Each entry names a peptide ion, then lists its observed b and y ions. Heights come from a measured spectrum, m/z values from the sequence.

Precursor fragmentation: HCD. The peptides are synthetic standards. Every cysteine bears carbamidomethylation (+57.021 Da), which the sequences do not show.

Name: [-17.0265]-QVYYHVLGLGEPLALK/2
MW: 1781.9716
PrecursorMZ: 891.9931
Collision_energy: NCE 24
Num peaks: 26
147.1128 170 y1
260.1969 180 y2
331.2340 150 y3
374.1711 50 b3
541.3708 440 y5
623.8795 440 y12 2+
674.2933 629 b5
705.4112 180 y13 2+
726.8797 60 b13 2+
727.4349 360 y7
762.3983 50 b14 2+
773.3617 869 b6
786.9429 90 y14 2+
840.5189 150 y8
886.4457 689 b7
897.5404 889 y9
943.4672 180 b8
1010.6245 999 y10
1056.5513 350 b9
1109.6929 400 y11
1113.5728 70 b10
1242.6154 460 b11
1246.7518 190 y12
1452.7522 80 b13
1523.7893 110 b14
1636.8734 90 b15

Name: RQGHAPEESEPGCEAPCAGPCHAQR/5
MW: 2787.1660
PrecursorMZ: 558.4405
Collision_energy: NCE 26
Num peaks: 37
175.1190 20 y1
374.2146 20 y3
385.1712 260 y10 3+
408.8502 30 y11 3+
413.1928 20 y7 2+
425.8619 40 b12 3+
448.7114 50 y8 2+
453.2148 60 b8 2+
479.2473 30 b4
496.7309 50 b9 2+
505.2079 20 y13 3+
511.2736 20 y4
522.2197 30 b14 3+
528.7267 80 y9 2+
545.8987 30 b15 3+
550.2845 50 b5
556.5660 140 y15 3+
561.2521 529 b10 2+
577.2531 999 y10 2+
578.2496 240 b16 3+
609.7785 20 b11 2+
612.7717 160 y11 2+
638.2892 200 b12 2+
671.3042 20 y5
677.2930 110 y12 2+
718.3046 110 b13 2+
757.3083 60 y13 2+
768.3570 50 y6
782.8259 150 b14 2+
785.8190 40 y14 2+
818.3444 40 b15 2+
825.3784 100 y7
896.4155 80 y8
905.4224 30 b8
1056.4462 30 y9
1121.4971 60 b10
1153.4989 10 y10

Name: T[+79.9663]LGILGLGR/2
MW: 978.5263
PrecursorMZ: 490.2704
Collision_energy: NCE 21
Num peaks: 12
175.1190 30 y1
232.1404 100 y2
295.1053 220 b2
345.2245 90 y3
352.1268 100 b3
399.7634 170 y8 2+
402.2459 729 y4
465.2109 100 b4
515.3300 999 y5
628.4141 440 y6
685.4355 949 y7
798.5196 200 y8

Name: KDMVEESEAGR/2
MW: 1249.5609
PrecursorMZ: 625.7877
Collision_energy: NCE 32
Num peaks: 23
175.1190 220 y1
232.1404 40 y2
244.1292 310 b2
303.1775 210 y3
375.1697 180 b3
389.1723 40 y7 2+
432.2201 70 y4
438.7065 10 y8 2+
474.2381 120 b4
504.2267 60 y9 2+
519.2521 320 y5
538.7319 60 b10 2+
561.7402 170 y10 2+
603.2807 60 b5
648.2947 440 y6
732.3232 30 b6
777.3373 999 y7
819.3553 20 b7
876.4058 549 y8
948.3979 40 b8
1007.4462 669 y9
1076.4564 80 b10
1122.4731 899 y10

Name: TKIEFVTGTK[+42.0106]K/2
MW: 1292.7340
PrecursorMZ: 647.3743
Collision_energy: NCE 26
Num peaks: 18
147.1128 70 y1
230.1499 549 b2
317.2183 40 y2
343.2340 280 b3
418.2660 20 y3
472.2766 120 b4
475.2875 120 y4
532.8030 20 y9 2+
576.3351 250 y5
596.8505 100 y10 2+
619.3450 90 b5
675.4036 210 y6
718.4134 100 b6
819.4611 30 b7
822.4720 330 y7
951.5146 619 y8
1064.5986 999 y9
1147.6357 60 b10

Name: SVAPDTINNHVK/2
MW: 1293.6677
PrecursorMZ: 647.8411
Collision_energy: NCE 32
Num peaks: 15
147.1128 649 y1
187.1077 859 b2
246.1812 90 y2
258.1448 529 b3
383.2401 100 y3
497.2831 100 y4
519.2723 999 y9 2+
554.7909 230 y10 2+
611.3260 280 y5
724.4100 140 y6
825.4577 400 y7
940.4847 470 y8
1037.5375 749 y9
1108.5746 200 y10
1148.5695 100 b11

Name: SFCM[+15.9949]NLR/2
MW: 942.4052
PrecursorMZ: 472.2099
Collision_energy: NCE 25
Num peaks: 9
175.1190 140 y1
235.1077 180 b2
288.2030 30 y2
355.1596 490 y5 2+
395.1384 30 b3
402.2459 80 y3
428.6938 190 y6 2+
549.2814 220 y4
709.3120 999 y5

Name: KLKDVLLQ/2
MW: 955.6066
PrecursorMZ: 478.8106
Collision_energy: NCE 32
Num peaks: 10
147.0764 999 y1
242.1863 90 b2
260.1605 330 y2
349.2340 40 b6 2+
370.2813 60 b3
485.3082 50 b4
584.3766 140 b5
697.4607 509 b6
810.5447 390 b7
828.5189 50 y7

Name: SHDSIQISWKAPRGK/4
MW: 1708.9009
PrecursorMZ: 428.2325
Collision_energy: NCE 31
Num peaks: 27
147.1128 414 y1
204.1343 29 y2
225.0982 371 b2
229.1477 14 y4 2+
264.6663 43 y5 2+
270.6243 29 b5 2+
310.5154 57 y8 3+
328.7137 228 y6 2+
334.6536 43 b6 2+
340.1252 243 b3
360.2354 14 y3
390.8962 999 y10 3+
421.7534 271 y7 2+
427.1572 642 b4
428.5909 200 y11 3+
457.2881 442 y4
465.2694 842 y8 2+
521.8115 514 y9 2+
528.3253 885 y5
540.2413 328 b5
585.8408 885 y10 2+
642.3828 43 y11 2+
656.4202 485 y6
668.2998 228 b6
743.4122 29 y13 2+
842.4995 86 y7
929.5316 86 y8

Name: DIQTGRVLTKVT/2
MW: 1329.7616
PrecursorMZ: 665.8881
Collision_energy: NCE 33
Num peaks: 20
120.0655 20 y1
219.1339 120 y2
229.1183 180 b2
347.2289 100 y3
357.1768 110 b3
385.7114 20 b7 2+
448.2766 40 y4
458.2245 30 b4
551.8326 90 y10 2+
556.8248 40 b10 2+
606.3589 999 b11 2+
608.3746 40 y11 2+
671.3471 60 b6
770.4155 90 b7
873.5516 70 y8
883.4996 320 b8
974.5993 140 y9
984.5472 420 b9
1102.6578 100 y10
1112.6422 290 b10